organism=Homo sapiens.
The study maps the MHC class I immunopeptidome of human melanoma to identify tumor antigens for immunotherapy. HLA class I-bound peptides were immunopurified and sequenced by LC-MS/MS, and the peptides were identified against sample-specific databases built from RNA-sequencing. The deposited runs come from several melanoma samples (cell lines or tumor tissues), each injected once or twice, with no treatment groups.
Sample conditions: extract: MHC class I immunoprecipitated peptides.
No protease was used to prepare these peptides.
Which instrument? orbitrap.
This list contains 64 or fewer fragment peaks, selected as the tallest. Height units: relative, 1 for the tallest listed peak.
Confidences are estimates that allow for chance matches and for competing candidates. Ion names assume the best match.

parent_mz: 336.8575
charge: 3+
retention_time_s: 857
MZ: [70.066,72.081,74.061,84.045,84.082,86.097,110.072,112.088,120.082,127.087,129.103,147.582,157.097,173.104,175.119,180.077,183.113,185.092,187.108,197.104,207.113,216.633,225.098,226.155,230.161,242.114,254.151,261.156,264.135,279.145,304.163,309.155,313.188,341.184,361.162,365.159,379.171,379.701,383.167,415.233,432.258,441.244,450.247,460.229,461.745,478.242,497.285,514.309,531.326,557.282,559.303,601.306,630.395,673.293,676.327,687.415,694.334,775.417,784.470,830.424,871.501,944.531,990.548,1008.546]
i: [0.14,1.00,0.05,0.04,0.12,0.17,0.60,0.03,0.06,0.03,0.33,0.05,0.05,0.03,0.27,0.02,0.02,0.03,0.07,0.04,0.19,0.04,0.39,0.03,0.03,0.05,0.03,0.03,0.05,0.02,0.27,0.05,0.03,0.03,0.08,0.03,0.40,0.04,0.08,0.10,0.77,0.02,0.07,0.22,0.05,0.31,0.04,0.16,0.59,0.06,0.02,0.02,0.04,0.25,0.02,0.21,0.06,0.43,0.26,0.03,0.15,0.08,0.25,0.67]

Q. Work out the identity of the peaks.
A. y1 at 175.119, y2 at 304.163, y3 at 432.258, y3^2 at 216.633, y4 at 531.326, y5 at 630.395, y6 at 687.415, y7 at 784.470, y8 at 871.501, b2 at 225.098, b4 at 379.171, b5 at 478.242, y3-NH3 at 415.233, b4-H2O at 361.162, b5-H2O at 460.229, b6-H2O at 559.303, a2 at 197.104, a5 at 450.247, GV-CO internal at 129.103, GV internal at 157.097, SP internal at 185.092, SPG internal at 242.114, PGV internal at 254.151, SPGV internal at 341.184, immonium P at 70.066, immonium V at 72.081, immonium E-H2O at 84.045, immonium K-NH3 at 84.082, immonium H at 110.072, immonium R-NH3 at 112.088

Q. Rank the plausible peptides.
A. HSPGVVKER
How sure: 99%